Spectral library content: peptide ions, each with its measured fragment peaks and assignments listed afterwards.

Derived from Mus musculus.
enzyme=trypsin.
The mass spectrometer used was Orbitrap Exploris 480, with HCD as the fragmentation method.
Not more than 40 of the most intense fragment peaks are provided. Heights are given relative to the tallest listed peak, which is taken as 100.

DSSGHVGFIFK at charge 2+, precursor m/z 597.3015
```
128.713 <6>
129.102 <32> y1-H2O+
130.087 <16> y1-NH3+
136.076 <27>
136.194 <6>
147.113 <24> y1+
175.070 <9> a2+
175.119 <9>
223.155 <9>
229.119 <16>
294.183 <20> y2+
342.205 <15>
359.203 <13>
456.182 <10> a5+
484.177 <15> b5+
533.337 <7>
583.238 <12>
611.349 <21> y5+
626.365 <25>
640.267 <10> b7+
710.421 <15> y6+
723.342 <8>
729.324 <7>
740.369 <100>
787.333 <32> b8+
788.357 <9>
789.433 <8>
846.484 <7>
900.418 <13> b9+
1004.686 <6>
1010.170 <6>
1167.929 <7>
```
Estimated confidence: 0.99

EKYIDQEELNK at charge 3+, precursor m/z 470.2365
```
147.113 <78> y1+
171.113 <32>
173.128 <31>
175.120 <26>
197.129 <23>
226.120 <47>
228.136 <17> internal LN
240.133 <77> b2-H2O+
241.081 <20>
244.096 <19>
244.130 <47> y2-NH3+
244.647 <65>
254.152 <21>
258.146 <18> b2+
261.155 <97> y2+
272.161 <21>
277.154 <22> internal YI
353.220 <26>
374.238 <81> y3+
385.186 <58>
403.199 <100> b3-H2O+
420.223 <36>
421.210 <39> b3+
485.269 <55> y4-H2O+
488.286 <47>
497.282 <80>
503.283 <90> y4+
516.284 <87> b4-H2O+
568.320 <91>
581.304 <18>
614.315 <31> y5-H2O+
631.308 <45> b5-H2O+
632.318 <89> y5+
648.333 <27>
649.328 <23> b5+
667.383 <26>
725.346 <29>
743.357 <70> y6-NH3+
760.375 <30> y6+
768.439 <41>
```
Estimated confidence: 0.99